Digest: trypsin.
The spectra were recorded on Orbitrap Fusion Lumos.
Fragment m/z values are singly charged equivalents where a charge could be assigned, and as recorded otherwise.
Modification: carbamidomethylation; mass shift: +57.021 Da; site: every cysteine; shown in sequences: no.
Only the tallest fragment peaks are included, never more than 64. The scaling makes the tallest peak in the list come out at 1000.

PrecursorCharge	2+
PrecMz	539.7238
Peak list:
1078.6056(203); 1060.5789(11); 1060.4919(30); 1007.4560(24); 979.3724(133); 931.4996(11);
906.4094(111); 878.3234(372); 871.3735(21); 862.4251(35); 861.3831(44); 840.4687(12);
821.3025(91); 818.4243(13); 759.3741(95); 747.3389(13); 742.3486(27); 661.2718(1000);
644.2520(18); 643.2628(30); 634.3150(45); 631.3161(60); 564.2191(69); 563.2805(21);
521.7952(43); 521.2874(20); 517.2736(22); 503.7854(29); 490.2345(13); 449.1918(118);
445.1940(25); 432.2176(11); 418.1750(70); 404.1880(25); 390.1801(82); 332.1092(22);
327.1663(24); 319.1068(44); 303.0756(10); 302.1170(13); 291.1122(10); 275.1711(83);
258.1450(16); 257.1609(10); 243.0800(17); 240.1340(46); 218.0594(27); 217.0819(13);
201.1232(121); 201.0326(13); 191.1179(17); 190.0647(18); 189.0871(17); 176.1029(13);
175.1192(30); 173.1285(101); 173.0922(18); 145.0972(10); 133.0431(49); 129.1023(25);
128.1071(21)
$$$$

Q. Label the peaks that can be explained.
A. Imm-C(cam) 133.0431, a2 173.1285, y1 175.1192, GC-CO internal 190.0647, b2 201.1232, GC internal 218.0594, b3-H2O 240.1340, b3 258.1450, TGC internal 319.1068, a4 390.1801, b4 418.1750, y4 449.1918, y5 564.2191, y6 661.2718, y7 821.3025, y8 878.3234, y9 979.3724

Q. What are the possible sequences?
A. VTGCPN[Deamidated]GCGR
Confidence: 99%
Other candidates: none

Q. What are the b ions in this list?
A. b2, b3 and b4.